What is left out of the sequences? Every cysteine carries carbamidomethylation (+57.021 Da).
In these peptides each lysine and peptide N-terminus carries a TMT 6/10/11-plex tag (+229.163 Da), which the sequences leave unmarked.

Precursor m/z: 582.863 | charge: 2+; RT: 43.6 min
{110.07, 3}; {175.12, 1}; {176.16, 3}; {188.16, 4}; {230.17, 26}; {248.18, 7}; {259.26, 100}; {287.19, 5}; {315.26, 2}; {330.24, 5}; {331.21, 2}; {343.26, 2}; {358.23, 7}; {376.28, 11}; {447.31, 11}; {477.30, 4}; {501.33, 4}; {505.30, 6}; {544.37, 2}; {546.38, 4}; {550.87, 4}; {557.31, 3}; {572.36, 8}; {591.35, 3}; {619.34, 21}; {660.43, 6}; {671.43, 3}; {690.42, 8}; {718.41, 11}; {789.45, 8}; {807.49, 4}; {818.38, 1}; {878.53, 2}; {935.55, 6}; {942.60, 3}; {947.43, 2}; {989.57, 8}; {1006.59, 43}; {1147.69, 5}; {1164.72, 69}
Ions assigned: 376.28 is y1; 447.31 is y2; 546.38 is y3; 660.43 is y4; 878.53 is y6; 287.19 is b1; 358.23 is b2; 505.30 is b3; 619.34 is b4; 718.41 is b5; 789.45 is b6; 330.24 is a2; 477.30 is a3; 591.35 is a4; 690.42 is a5; 1164.72 is prec; 230.17 is intact tag
Matches:
- GAFNVAK (99%)
Elemental formula: C48[13C]8H91N11[15N]2O13; Calculated monoisotopic mass: 1163.7068 Da; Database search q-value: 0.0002; Protein's organism: Bacillus subtilis; Observed mass: 1163.711 Da

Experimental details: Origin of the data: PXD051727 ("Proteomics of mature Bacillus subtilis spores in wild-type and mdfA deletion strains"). Organism: Bacillus subtilis PY79. Sample conditions: strain: PY79; material: mature spores; extract: high pH reversed-phase peptide fraction; fraction: 7. Protease: trypsin. Instrument used: Orbitrap Fusion.